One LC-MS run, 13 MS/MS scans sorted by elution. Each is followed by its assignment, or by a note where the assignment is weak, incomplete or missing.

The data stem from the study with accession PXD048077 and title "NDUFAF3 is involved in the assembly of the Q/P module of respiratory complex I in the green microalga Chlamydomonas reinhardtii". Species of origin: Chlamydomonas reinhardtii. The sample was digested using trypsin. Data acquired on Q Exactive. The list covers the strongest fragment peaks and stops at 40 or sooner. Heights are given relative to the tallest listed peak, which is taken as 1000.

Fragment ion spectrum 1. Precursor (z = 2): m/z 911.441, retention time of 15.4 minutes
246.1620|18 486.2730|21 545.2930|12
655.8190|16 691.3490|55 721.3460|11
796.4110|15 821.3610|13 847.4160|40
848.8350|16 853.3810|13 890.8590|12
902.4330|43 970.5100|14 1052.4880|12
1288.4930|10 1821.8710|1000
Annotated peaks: 970.5100 is y9, 655.8190 is y12^2, 691.3490 is y13^2, 902.4330 is precursor-H2O^2, 1821.8710 is precursor
Ranked matches:
- EVPDAPQDGRPDAVEAR 0.60

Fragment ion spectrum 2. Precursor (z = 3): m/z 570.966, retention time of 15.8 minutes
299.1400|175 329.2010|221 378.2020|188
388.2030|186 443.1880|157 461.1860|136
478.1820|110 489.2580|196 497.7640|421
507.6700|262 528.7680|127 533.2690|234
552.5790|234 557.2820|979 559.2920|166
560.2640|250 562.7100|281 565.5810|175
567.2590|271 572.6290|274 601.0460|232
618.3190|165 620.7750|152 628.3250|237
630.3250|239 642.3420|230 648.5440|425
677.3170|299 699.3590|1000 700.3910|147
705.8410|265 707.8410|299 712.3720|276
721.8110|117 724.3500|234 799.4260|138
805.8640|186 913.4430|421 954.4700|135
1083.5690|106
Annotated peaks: 557.2820 is y5, 628.3250 is y6, 699.3590 is y7, 712.3720 is b10, 913.4430 is b13, 1083.5690 is b15, 497.7640 is b14-H2O^2, 533.2690 is b15-H2O^2
Ranked matches:
- KAGAGAGGAAGGSVAAPMPGR 0.90
PTMs: none | Protein: Uncharacterized protein (CHLRE_06g278098v5, A0A2K3DNT9) | Location: 688-708

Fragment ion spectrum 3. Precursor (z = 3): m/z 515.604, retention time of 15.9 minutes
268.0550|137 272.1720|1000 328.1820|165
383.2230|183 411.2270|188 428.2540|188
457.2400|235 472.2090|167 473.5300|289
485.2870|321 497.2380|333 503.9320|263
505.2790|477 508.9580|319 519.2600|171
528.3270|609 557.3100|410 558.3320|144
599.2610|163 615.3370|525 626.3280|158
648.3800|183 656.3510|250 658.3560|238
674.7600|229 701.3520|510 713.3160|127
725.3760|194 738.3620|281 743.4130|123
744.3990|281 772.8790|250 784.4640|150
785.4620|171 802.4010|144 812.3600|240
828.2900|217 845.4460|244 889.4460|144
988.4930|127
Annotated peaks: 272.1720 is y2, 557.3100 is y5, 701.3520 is y7, 802.4010 is y8, 889.4460 is y9, 428.2540 is b4, 656.3510 is b6, 988.4930 is b10, 411.2270 is b4-NH3, 725.3760 is b7-H2O, 457.2400 is b9-H2O^2
Ranked matches:
- KAEVVESTSGGLDPR 0.90
PTMs: none | Protein: Cytochrome b6-f complex subunit petO, chloroplastic (PETO, Q9LLC6) | Location: 101-115

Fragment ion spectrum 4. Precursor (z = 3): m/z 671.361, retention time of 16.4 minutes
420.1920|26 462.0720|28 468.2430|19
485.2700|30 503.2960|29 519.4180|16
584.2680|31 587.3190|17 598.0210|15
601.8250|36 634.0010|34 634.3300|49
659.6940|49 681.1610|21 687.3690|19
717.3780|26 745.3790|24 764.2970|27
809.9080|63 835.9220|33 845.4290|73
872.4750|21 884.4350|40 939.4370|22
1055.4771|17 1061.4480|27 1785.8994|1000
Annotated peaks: 687.3690 is y7, 872.4750 is y9, 601.8250 is y12^2, 1785.8994 is y18, 485.2700 is y5-H2O, 835.9220 is y17-H2O^2, 884.4350 is y18-H2O^2, 584.2680 is internal-PADATQ
Ranked matches:
- ILPADATQTQTKGPSPASTK 0.60

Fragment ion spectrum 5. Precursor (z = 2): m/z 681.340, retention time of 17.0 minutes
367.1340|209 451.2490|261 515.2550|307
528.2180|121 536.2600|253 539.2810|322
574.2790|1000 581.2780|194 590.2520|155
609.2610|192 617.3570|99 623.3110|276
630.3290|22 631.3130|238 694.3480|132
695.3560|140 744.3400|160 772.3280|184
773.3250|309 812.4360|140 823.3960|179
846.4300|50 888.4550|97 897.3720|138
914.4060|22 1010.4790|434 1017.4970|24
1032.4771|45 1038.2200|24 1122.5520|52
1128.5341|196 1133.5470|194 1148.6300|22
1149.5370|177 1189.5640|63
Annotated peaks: 539.2810 is y5, 1010.4790 is y9, 574.2790 is y10^2, 581.2780 is b5, 694.3480 is b6, 823.3960 is b7, 1128.5341 is b10, 367.1340 is internal-HDN
Ranked matches:
- TLHDNLEYAASK 0.99
PTMs: none

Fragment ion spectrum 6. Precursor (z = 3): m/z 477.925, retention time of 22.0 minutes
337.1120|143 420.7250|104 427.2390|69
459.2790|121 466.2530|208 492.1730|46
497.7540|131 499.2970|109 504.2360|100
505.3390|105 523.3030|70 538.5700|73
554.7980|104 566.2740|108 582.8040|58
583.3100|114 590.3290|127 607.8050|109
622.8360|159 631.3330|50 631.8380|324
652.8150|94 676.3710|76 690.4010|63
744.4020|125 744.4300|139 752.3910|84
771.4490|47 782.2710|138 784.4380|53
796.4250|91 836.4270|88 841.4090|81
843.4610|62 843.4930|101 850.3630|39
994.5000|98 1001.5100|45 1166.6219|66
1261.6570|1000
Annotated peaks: 836.4270 is y7, 994.5000 is y9, 497.7540 is y9^2, 582.8040 is y11^2, 1261.6570 is y12, 631.3330 is y12^2
Ranked matches:
- AVPGLSAM(ox)ADKLSR 0.90
PTMs: oxidation on M8 | Protein: Uncharacterized protein (CHLRE_09g415550v5, A8J4Z4) | Location: 479-492

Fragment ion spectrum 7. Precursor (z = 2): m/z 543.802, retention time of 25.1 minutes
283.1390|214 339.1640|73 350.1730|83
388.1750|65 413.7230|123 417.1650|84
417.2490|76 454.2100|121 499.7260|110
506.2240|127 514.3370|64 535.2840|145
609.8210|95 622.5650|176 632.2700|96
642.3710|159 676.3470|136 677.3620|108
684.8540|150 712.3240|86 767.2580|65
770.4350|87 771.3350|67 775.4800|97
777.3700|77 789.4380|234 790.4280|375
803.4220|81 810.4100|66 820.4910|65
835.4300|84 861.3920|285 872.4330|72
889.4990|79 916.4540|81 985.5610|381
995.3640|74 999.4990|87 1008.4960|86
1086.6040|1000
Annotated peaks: 417.2490 is y4, 676.3470 is y6, 789.4380 is y7, 985.5610 is y9, 535.2840 is precursor-NH3^2, 1086.6040 is precursor
Ranked matches:
- TPVIC(cam)VVGNK 0.90
PTMs: carbamidomethylation on C5 | Protein: threonine--tRNA ligase (CHLRE_10g421600v5, A0A2K3D985) | Location: 575-584

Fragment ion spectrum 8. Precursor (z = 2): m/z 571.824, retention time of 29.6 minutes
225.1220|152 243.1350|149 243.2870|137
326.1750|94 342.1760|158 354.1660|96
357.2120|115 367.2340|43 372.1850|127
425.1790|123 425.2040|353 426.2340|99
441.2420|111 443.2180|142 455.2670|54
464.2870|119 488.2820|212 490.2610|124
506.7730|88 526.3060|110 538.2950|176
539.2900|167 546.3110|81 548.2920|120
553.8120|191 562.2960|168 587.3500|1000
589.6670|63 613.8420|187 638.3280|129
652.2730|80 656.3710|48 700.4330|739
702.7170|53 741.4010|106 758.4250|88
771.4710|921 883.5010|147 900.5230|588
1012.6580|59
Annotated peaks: 488.2820 is y4, 587.3500 is y5, 700.4330 is y6, 771.4710 is y7, 900.5230 is y8, 243.1350 is b2, 443.2180 is b4, 357.2120 is y3-NH3, 225.1220 is b2-H2O, 354.1660 is b3-H2O, 425.2040 is b4-H2O, 342.1760 is internal-VNQ, 441.2420 is internal-VNQV
Ranked matches:
- ELEALVNQVK 0.99
PTMs: none | Protein: Dihydroorotate dehydrogenase (quinone), mitochondrial (CHLRE_03g199423v5, A0A2K3DZJ5) | Location: 222-231

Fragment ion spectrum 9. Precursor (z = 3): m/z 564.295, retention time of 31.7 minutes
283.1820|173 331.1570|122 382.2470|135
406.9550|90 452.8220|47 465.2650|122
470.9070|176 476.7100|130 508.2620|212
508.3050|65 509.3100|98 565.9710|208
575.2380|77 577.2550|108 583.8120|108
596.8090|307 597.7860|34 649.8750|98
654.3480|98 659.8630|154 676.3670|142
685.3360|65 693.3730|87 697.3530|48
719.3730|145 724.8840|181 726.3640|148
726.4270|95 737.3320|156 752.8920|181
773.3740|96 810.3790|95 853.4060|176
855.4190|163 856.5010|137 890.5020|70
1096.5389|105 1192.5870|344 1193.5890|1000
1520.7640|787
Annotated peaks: 508.3050 is y4, 693.3730 is y6, 853.4060 is y7, 1192.5870 is y10, 596.8090 is y10^2, 1520.7640 is y14
Ranked matches:
- GIAGSLPELC(cam)ANPHVR 0.90
PTMs: carbamidomethylation on C10

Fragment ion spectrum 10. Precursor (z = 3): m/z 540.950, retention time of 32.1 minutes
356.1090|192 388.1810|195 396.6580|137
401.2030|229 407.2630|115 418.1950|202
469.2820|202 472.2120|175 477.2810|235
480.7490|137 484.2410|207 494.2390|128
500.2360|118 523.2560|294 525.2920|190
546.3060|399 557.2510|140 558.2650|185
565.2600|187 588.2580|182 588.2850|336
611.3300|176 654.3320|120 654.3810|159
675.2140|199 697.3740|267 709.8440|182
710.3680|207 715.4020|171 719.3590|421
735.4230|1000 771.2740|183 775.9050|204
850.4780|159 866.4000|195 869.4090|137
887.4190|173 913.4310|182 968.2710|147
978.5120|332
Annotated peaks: 525.2920 is y4, 735.4230 is y6, 978.5120 is y8, 546.3060 is y9^2, 401.2030 is b4, 480.7490 is y8-H2O^2, 709.8440 is y12-H2O^2
Ranked matches:
- ALSEELENPLNVHR 0.90
PTMs: none

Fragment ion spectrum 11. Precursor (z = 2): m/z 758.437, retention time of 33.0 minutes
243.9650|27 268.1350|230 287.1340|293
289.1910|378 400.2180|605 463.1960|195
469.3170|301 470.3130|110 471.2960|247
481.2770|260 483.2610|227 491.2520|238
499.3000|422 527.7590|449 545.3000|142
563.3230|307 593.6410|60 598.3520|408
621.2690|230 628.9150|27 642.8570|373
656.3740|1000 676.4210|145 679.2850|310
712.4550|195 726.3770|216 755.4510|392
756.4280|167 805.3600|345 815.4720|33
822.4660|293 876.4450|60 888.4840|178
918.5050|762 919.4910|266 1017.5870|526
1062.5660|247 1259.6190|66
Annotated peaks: 470.3130 is y4, 656.3740 is y6, 755.4510 is y7, 918.5050 is y8, 1017.5870 is y9, 400.2180 is b4, 598.3520 is b6, 642.8570 is y12-NH3^2, 481.2770 is b5-H2O, 287.1340 is internal-TGQ, 491.2520 is internal-VYVE
Ranked matches:
- LTGQVVYVEGPVVR 0.90
PTMs: none | Protein: HotDog ACOT-type domain-containing protein (CHLRE_16g683350v5, A0A2K3CUX0) | Location: 459-472

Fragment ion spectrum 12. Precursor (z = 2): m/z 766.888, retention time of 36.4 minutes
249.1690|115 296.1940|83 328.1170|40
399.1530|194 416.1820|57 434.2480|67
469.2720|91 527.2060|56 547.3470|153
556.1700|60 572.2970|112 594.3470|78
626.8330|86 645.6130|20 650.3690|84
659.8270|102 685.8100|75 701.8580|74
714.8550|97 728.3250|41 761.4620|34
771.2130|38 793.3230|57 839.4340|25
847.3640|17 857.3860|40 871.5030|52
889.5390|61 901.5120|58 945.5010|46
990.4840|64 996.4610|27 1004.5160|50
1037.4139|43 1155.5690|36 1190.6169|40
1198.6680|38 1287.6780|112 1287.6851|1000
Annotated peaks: 547.3470 is y5, 761.4620 is y7, 889.5390 is y8, 1190.6169 is y11, 1287.6780 is y12, 556.1700 is b5-NH3
Ranked matches:
- NMPDDAQTLLSVTK 0.90
PTMs: none | Protein: histidine kinase (CHLRE_07g329900v5, A0A2K3DJT8) | Location: 578-591

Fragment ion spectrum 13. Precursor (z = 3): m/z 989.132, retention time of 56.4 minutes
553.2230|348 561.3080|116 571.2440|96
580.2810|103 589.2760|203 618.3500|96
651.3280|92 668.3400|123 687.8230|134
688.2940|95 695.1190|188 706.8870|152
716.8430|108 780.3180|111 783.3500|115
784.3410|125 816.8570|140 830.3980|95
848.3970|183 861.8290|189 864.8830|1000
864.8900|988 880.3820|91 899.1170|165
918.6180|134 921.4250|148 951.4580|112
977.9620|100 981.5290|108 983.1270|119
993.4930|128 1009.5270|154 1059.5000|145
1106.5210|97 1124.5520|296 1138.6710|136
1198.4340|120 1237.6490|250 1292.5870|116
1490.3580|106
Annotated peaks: 561.3080 is y4, 864.8830 is y14^2, 921.4250 is y15^2, 977.9620 is y16^2, 1059.5000 is y17^2, 848.3970 is b7, 1124.5520 is b9, 1237.6490 is b10, 830.3980 is b7-H2O, 1106.5210 is b9-H2O, 983.1270 is precursor-H2O^3, 553.2230 is internal-PPNED
Ranked matches:
- EVDIYDIYLLPPNEDPETC(cam)QSWLR 0.60